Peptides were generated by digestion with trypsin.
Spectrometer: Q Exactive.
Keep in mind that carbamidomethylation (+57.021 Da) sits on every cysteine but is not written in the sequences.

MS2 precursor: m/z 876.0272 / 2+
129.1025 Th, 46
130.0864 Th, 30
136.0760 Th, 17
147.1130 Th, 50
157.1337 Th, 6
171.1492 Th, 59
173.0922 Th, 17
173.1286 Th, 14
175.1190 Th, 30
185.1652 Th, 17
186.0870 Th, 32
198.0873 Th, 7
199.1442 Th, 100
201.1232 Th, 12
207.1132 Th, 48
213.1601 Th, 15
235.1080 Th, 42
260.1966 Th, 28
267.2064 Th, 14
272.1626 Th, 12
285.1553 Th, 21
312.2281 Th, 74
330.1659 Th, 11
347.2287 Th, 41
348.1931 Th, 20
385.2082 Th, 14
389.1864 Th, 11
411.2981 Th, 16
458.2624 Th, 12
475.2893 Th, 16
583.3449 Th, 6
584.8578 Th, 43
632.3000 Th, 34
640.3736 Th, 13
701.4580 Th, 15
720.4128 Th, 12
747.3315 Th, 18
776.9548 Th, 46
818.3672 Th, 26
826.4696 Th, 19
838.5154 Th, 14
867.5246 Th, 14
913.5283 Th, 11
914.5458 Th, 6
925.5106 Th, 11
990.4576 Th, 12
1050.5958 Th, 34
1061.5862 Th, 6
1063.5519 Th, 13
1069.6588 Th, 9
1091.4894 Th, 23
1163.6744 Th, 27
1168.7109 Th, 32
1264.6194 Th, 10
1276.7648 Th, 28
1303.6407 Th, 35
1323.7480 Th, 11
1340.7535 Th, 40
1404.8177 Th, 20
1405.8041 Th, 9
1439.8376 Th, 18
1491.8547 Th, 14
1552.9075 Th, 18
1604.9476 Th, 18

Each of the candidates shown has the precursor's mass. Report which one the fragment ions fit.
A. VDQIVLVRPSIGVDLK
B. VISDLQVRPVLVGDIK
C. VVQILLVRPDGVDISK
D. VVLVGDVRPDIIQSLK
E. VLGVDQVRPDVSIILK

Answer: D (VVLVGDVRPDIIQSLK).

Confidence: 99%
What each peak is: 147.11: y1 | 260.20: y2 | 347.23: y3 | 475.29: y4 | 701.46: y6 | 913.53: y8 | 1168.71: y10 | 584.86: y10 2+ | 1340.75: y12 | 1439.84: y13 | 720.41: y13 2+ | 1552.91: y14 | 776.95: y14 2+ | 199.14: b2 | 312.23: b3 | 411.30: b4 | 583.34: b6 | 838.52: b8 | 1050.60: b10 | 1163.67: b11 | 1276.76: b12 | 1404.82: b13 | 1491.85: b14 | 1604.95: b15 | 129.10: y1-H2O | 130.09: y1-NH3 | 458.26: y4-NH3 | 171.15: a2 | 173.13: internal SL-CO | 185.17: internal VL-CO | 201.12: internal SL | 213.16: internal VL | 385.21: internal LVGD